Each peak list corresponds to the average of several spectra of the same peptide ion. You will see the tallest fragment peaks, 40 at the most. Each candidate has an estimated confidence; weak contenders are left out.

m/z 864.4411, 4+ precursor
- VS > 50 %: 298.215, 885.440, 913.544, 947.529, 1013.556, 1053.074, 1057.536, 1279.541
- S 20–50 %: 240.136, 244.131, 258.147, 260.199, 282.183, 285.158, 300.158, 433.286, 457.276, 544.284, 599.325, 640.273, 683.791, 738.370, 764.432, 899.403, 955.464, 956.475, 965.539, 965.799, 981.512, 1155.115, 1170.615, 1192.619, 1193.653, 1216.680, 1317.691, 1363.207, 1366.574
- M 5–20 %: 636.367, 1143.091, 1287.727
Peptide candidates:
  ISGLEMVGMLDPEHRPYIVFLTAFDEYAIK (90%)
Elemental formula: C160H244N36O45S2
Monoisotopic mass: 3453.7353 Da
Share of listed intensity explained: 30%
Cleavages seen: 10 of 29
Species: Escherichia coli
Residues the ladder does not order: I1-G3, L4-V7, G8-D11, P12-V19, D25-A28, I29-K30
Fragment annotation: 240.136 b3-H2O, 258.147 b3, 260.199 y2, 300.158 internal-GLE, 738.370 y6, 885.440 y7, 956.475 y8, 1057.536 y9, 1143.091 b20++, 1155.115 y19++, 1170.615 y10, 1317.691 y11, 1363.207 y23++

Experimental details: The sample material stems from Escherichia coli. Frag. method: HCD.